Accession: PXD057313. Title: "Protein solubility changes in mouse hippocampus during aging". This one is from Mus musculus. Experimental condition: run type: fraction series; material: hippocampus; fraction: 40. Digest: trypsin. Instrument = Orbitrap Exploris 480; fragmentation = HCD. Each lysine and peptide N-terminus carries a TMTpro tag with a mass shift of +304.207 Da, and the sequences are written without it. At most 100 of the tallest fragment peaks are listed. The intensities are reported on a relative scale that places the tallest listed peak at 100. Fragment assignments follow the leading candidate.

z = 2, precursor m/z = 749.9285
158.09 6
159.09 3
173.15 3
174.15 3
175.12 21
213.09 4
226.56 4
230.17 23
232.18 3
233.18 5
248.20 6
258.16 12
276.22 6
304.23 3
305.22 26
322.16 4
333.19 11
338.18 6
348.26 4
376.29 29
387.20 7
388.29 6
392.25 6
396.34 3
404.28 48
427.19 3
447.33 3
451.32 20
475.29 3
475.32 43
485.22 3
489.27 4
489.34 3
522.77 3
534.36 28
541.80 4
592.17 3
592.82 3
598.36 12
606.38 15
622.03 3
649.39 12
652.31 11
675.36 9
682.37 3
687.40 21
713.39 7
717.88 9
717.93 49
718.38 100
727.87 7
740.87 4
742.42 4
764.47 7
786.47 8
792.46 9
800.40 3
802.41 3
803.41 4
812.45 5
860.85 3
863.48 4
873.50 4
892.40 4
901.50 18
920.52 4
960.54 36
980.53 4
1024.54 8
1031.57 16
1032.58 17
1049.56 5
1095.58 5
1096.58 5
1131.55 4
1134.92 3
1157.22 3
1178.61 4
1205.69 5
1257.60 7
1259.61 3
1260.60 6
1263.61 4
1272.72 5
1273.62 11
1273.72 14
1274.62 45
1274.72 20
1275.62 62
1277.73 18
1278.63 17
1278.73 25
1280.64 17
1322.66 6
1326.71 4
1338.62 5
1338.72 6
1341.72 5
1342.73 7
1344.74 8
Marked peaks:
451.32  y1 +K
598.36  y2 +M[Oxidation]
713.39  y3 +D
812.45  y4 +V
1024.54  y6 +PD
1095.58  y7 +A
404.28  b1 +V
475.32  b2 +A
687.40  b4 +PD
786.47  b5 +V
901.50  b6 +D
534.36  y2-CH4SO
649.39  y3-CH4SO
863.48  y5-CH4SO
960.54  y6-CH4SO
1031.57  y7-CH4SO
376.29  a1
447.33  a2
873.50  a6
717.93  precursor-CH4SO 2+
427.19  int(PDVD)
305.22  tag ion
1032.58  y7-CH4SO M+1
1096.58  y7 M+1
Proposed peptides:
1. VAPDVDM[Oxidation]K, very high
PTMs: oxidation on M7 | Elemental formula: C53[13C]14H113N11[15N]4O20S | Theoretical neutral mass: 1497.8358 Da | Bonds covered: 6 of 7 | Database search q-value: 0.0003 | Source protein: Aminoacylase-1 (Acy1, Q99JW2) | Taxon: Mus musculus | Precursor neutral mass: 1497.842 Da